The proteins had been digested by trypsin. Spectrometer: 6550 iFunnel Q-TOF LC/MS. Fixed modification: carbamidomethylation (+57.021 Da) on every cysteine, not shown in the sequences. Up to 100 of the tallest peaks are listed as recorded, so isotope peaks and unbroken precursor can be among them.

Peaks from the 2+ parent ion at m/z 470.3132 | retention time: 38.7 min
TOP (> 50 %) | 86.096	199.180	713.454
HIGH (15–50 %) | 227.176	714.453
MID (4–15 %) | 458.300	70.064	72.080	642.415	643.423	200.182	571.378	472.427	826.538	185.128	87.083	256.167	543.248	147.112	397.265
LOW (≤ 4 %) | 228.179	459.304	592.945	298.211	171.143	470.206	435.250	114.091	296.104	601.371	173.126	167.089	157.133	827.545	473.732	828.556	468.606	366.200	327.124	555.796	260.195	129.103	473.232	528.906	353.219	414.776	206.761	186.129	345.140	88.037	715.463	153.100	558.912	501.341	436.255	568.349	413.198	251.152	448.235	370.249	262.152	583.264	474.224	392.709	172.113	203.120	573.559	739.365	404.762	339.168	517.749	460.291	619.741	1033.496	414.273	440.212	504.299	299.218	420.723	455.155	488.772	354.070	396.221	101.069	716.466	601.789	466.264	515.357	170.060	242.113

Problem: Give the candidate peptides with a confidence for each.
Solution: ILAALPTIK (99%)

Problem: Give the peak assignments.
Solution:
m/z 70.064: imm(P)
m/z 86.096: imm(L/I)
m/z 129.103: y1-H2O
m/z 147.112: y1
m/z 157.133: int. LA-CO
m/z 185.128: int. LA
m/z 199.180: a2
m/z 200.182: a2 iso1
m/z 227.176: b2
m/z 228.179: b2 iso1
m/z 260.195: y2
m/z 298.211: b3
m/z 299.218: b3 iso1
m/z 353.219: int. AALP
m/z 404.762: y8-H2O^2+
m/z 458.300: y4
m/z 459.304: y4 iso1
m/z 571.378: y5
m/z 642.415: y6
m/z 713.454: y7
m/z 714.453: y7 iso1
m/z 826.538: y8
m/z 827.545: y8 iso1
m/z 828.556: y8 iso2